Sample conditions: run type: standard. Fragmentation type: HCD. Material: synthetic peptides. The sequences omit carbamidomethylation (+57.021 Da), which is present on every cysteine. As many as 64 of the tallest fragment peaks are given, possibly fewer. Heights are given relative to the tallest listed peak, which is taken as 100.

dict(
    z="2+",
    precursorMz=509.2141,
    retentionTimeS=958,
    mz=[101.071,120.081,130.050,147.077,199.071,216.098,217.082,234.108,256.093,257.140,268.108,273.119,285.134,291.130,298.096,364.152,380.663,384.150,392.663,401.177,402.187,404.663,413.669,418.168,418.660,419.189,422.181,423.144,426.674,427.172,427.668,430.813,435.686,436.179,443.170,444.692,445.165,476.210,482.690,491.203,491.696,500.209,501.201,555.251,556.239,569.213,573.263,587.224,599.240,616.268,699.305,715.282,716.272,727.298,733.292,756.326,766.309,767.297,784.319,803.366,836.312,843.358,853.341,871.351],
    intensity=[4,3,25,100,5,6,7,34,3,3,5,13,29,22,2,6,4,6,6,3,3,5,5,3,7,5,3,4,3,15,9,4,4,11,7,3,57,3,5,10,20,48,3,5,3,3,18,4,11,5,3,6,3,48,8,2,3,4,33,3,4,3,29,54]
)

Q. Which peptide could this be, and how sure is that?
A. FHCPGQGSQ
Conf.: 0.99

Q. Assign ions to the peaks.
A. 101.07 = Imm-Q, 120.08 = Imm-F, 130.05 = y1-NH3, 147.08 = y1, 216.10 = y2-H2O, 217.08 = y2-NH3, 234.11 = y2, 257.14 = a2, 273.12 = y3-H2O, 285.13 = b2, 291.13 = y3, 298.10 = int HC, 364.15 = b6++, 384.15 = b7-NH3++, 392.66 = b7++, 401.18 = y4-H2O, 419.19 = y4, 426.67 = y8-H2O++, 427.17 = b8-H2O++, 427.67 = b8-NH3++, 436.18 = b8++, 443.17 = int CPGQ, 445.17 = b3, 476.21 = y5, 500.21 = prec-H2O++, 555.25 = y6-H2O, 556.24 = y6-NH3, 573.26 = y6, 599.24 = b5, 699.31 = a6, 715.28 = y7-H2O, 716.27 = y7-NH3, 727.30 = b6, 733.29 = y7, 756.33 = a7, 766.31 = b7-H2O, 767.30 = b7-NH3, 784.32 = b7, 843.36 = a8, 853.34 = b8-H2O, 871.35 = b8

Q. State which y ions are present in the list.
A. y1, y2, y3, y4, y5, y6 and y7.

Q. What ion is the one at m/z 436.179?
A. Identity of m/z 436.179: b8++ - the first 8 residues (FHCPGQGS), charge 2+.